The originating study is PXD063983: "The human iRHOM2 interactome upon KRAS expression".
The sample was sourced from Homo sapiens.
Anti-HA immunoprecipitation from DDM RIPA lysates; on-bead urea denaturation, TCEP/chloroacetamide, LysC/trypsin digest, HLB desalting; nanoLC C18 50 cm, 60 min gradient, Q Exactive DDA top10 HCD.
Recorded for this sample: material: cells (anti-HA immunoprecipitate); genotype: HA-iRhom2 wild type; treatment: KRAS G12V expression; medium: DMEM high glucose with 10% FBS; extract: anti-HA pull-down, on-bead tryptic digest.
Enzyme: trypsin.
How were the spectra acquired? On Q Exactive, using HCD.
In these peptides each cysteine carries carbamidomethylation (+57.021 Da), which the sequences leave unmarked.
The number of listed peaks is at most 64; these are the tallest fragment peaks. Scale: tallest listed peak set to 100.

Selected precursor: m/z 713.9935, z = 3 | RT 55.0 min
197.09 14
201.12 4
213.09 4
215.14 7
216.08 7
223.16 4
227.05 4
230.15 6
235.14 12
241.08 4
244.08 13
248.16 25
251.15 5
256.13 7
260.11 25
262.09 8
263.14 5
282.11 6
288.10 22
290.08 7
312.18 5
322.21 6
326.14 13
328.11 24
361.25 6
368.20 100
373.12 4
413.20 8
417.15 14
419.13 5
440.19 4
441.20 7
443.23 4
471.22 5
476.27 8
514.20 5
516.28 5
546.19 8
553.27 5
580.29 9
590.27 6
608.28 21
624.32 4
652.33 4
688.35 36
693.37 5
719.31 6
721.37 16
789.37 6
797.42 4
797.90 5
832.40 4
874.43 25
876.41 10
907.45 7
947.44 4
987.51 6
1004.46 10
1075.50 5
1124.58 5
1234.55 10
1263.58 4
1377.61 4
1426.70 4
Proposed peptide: (+26.02)-TCEEPASSGAHIWPDDITK
Est. probability: 0.90
Mods: an acetaldehyde adduct on the N-terminus; Calculated mass: 2138.9579 Da; Error: +0.4 ppm; Intensity explained: 37%; Cleavages seen: 11 of 18; Source protein: Inactive rhomboid protein 2 (RHBDF2, Q6PJF5)
Peak labels:
y6	688.35
y7	874.43
a2	260.11
y2	248.16
PDD internal	328.11
b2	288.10
b3	417.15
y4	476.27
b4	546.19
PDDI internal	441.20
PAS internal	256.13
y3	361.25
y8	987.51
y2-H2O	230.15
y15++	797.90
PASSGA internal	471.22
y9	1124.58
CEE internal	419.13
y13	1426.70